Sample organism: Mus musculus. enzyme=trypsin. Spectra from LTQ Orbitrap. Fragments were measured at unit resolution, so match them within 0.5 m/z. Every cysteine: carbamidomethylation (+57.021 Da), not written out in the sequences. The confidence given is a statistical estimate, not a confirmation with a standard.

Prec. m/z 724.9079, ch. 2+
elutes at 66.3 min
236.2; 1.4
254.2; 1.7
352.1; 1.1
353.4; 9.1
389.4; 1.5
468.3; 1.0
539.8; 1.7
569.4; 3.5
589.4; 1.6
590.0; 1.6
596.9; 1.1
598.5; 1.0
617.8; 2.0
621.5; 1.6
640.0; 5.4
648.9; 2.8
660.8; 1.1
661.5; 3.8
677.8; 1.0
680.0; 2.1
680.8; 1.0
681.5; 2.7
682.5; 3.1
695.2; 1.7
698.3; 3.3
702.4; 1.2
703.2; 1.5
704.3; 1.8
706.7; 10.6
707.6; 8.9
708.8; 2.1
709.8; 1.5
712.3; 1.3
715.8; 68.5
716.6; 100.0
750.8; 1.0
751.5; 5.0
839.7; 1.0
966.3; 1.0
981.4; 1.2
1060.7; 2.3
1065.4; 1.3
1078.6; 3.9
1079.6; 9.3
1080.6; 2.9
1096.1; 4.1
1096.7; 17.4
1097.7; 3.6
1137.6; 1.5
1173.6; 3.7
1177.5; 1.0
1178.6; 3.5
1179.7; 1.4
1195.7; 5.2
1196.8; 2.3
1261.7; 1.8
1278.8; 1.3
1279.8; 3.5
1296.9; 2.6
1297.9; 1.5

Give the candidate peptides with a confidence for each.
1. QFLFR(+6.02)PWDVTK(+6.02) [99%]

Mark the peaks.
y3 353.4; b10++ 648.9; b5-NH3 681.5; prec-H2O++ 715.8; y6 751.5; y8 1060.7; b8-H2O 1078.6; b8-NH3 1079.6; b8-NH3 13C 1080.6; b8 1096.7; b8 13C 1097.7; y9 1173.6; b9-NH3 1178.6; b9-NH3 13C 1179.7; b9 1195.7; b9 13C 1196.8; b10-NH3 1279.8; b10 1296.9; b10 13C 1297.9

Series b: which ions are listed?
b8, b9 and b10.

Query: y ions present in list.
y3, y6, y8 and y9.